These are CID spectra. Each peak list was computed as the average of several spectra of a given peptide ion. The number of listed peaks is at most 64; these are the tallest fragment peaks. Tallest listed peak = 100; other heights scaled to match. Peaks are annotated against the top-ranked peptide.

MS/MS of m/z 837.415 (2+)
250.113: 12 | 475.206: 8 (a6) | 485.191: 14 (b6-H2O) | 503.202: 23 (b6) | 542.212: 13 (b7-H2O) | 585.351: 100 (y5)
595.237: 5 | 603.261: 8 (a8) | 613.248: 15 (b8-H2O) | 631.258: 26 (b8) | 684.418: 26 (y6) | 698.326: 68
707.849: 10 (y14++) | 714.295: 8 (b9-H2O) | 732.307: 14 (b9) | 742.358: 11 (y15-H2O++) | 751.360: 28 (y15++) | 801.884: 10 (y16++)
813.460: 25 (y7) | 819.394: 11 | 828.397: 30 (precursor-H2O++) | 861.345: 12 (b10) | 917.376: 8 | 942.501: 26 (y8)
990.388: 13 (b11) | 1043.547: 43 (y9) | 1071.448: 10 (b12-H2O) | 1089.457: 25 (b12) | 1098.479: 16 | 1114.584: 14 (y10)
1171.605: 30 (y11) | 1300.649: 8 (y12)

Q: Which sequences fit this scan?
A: ATSGGEGATEEVPEIVK, firm, 99%

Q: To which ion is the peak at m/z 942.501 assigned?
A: m/z 942.501: y8, the last 8 residues (EEVPEIVK), charge 1+.

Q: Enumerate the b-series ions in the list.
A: b6, b8, b9, b10, b11 and b12.